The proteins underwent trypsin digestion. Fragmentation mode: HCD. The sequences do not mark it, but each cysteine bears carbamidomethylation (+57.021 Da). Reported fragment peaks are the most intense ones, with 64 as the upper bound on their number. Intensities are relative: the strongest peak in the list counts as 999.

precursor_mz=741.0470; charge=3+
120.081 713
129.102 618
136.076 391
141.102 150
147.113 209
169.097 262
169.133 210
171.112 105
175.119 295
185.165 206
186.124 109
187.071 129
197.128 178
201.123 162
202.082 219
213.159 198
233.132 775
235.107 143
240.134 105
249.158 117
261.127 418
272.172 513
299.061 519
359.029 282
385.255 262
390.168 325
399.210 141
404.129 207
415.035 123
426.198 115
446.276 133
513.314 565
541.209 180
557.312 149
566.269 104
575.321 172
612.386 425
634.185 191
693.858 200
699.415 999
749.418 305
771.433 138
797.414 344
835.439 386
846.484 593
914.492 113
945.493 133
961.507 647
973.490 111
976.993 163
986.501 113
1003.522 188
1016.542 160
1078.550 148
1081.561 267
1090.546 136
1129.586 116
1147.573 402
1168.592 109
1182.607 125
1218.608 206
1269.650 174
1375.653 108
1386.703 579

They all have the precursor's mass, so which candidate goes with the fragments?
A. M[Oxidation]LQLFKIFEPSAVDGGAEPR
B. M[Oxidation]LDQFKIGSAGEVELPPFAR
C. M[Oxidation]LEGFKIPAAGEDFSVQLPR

Candidate C. Matches among the b and y ions: 3 for A, 2 for B and 18 for C.

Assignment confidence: very strong, 99%
Peak identities:
* 175.119 = y1
* 272.172 = y2
* 385.255 = y3
* 513.314 = y4
* 612.386 = y5
* 699.415 = y6
* 846.484 = y7
* 961.507 = y8
* 1090.546 = y9
* 1147.573 = y10
* 1218.608 = y11
* 1386.703 = y13
* 693.858 = y13 2+
* 261.127 = b2
* 390.168 = b3
* 835.439 = b7
* 1003.522 = b9
* 1375.653 = b13
* 197.128 = b2-CH4SO
* 914.492 = b8-H2O
* 986.501 = b9-NH3
* 233.132 = a2
* 141.102 = PA-CO internal
* 169.097 = PA internal
* 187.071 = EG internal
* 235.107 = FS internal
* 240.134 = PAA internal
* 426.198 = PAAGE internal
* 446.276 = GFKI internal
* 120.081 = imm(F)